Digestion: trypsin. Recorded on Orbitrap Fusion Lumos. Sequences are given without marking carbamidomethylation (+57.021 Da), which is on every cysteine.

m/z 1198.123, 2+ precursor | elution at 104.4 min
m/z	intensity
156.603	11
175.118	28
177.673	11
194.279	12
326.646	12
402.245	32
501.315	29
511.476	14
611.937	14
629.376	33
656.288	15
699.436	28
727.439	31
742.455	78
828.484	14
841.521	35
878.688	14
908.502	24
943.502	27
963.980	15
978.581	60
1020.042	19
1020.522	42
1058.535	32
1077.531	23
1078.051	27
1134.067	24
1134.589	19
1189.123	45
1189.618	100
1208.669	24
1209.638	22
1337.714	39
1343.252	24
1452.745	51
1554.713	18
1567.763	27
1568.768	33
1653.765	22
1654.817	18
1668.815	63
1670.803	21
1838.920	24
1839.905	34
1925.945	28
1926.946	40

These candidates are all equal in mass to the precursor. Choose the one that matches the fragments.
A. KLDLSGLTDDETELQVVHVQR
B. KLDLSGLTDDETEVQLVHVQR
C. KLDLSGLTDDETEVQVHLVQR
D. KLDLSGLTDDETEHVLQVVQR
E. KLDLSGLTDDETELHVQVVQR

The answer is D. b and y ions with a match: 17 for A, 17 for B, 17 for C, 22 for D and 19 for E.

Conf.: secure
Fragment matches: 175.118 y1 | 402.245 y3 | 501.315 y4 | 629.376 y5 | 699.436 a7 | 727.439 b7 | 742.455 y6 | 828.484 b8 | 841.521 y7 | 943.502 b9 | 978.581 y8 | 1058.535 b10 | 1077.531 y19 2+ | 1134.067 y20 2+ | 1189.123 parent-H2O 2+ | 1189.618 parent-NH3 2+ | 1208.669 y10 | 1337.714 y11 | 1452.745 y12 | 1554.713 b14 | 1567.763 y13 | 1568.768 y13 13C | 1653.765 b15 | 1668.815 y14 | 1838.920 y16 | 1925.945 y17 | 1926.946 y17 13C